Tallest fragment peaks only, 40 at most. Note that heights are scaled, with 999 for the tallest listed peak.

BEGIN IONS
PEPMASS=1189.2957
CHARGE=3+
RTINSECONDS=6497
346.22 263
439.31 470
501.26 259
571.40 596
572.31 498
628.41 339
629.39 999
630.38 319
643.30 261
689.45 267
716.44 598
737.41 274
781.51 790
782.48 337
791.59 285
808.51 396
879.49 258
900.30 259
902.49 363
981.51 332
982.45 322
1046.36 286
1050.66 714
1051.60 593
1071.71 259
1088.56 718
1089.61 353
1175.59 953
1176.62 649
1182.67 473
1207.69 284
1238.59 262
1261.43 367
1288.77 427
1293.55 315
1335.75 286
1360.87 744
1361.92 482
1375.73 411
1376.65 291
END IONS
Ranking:
#1 RITTVPLPTAPNVPIIDYEVSISGEWSPWQAK selected as M+1 - 90%
Elemental formula: C165H254N40O48
Calculated monoisotopic mass: 3563.8664 Da
Matched intensity: 68%
Backbone bonds with an ion: 16 of 31
Protein's organism: Mus musculus
Measured neutral mass: 3564.865 Da (M+1 peak)
What each peak is: y3 (346.22), y5 (629.39), y6 (716.44), y7 (902.49), y9 (1088.56), y10 (1175.59), y11 (1288.77), y12 (1375.73), y23²⁺ (1293.55), b5 (571.40), b7 (781.51), b10 (1050.66), b13 (1360.87), b17²⁺ (900.30), b18²⁺ (981.51), b19²⁺ (1046.36), y5 isotope (630.38), b7 isotope (782.48), b10 isotope (1051.60), y9 isotope (1089.61), y10 isotope (1176.62), b13 isotope (1361.92), y12 isotope (1376.65)

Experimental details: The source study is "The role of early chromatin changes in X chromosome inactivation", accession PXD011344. The material is from Mus musculus. The digestion used trypsin. MS instrument: Orbitrap Fusion | fragmentation: HCD. Fragments were measured at unit resolution, so match them within 0.5 m/z.